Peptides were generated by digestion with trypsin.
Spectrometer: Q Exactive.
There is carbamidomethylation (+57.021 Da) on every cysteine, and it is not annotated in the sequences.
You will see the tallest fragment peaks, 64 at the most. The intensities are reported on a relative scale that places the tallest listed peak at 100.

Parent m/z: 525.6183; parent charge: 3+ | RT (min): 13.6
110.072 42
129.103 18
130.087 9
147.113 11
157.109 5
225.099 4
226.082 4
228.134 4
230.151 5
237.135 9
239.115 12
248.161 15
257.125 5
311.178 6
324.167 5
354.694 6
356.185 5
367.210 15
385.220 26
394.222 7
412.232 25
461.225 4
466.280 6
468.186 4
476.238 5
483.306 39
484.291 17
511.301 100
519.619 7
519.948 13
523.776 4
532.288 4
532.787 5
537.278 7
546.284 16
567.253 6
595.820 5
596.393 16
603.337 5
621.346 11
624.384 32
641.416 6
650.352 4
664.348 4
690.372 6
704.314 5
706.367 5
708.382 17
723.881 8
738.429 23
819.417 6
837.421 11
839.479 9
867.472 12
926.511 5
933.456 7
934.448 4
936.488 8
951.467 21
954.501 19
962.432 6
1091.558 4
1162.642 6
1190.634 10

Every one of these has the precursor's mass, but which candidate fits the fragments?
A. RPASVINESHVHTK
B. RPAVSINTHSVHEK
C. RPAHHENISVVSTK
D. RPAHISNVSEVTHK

(A)
Series b and y, matched ions: 22 for A, 12 for B, 3 for C and 7 for D.

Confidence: confident
What each peak is: 110.072: immonium H, 129.103: y1-H2O, 130.087: y1-NH3, 147.113: y1, 225.099: SH internal, 228.134: IN internal, 230.151: y2-H2O, 237.135: b2-NH3, 239.115: HT internal, 248.161: y2, 311.178: y5^2, 324.167: SHV internal, 354.694: y6^2, 367.210: y3-H2O, 385.220: y3, 394.222: b4-H2O, 412.232: b4, 461.225: SHVH internal, 466.280: y4-H2O, 468.186: NESH internal, 476.238: y8^2, 483.306: a5, 484.291: y4, 511.301: b5, 519.619: prec-H2O^3, 519.948: prec-NH3^3, 523.776: y9-H2O^2, 537.278: b10-H2O^2, 546.284: b10^2, 595.820: b11^2, 596.393: a6, 603.337: y5-H2O, 621.346: y5, 624.384: b6, 664.348: b12^2, 690.372: y6-H2O, 706.367: b13-NH3^2, 708.382: y6, 738.429: b7, 819.417: y7-H2O, 837.421: y7, 839.479: a8, 867.472: b8, 926.511: a9, 933.456: y8-H2O, 934.448: y8-NH3, 936.488: b9-H2O, 951.467: y8, 954.501: b9, 1091.558: b10, 1162.642: a11, 1190.634: b11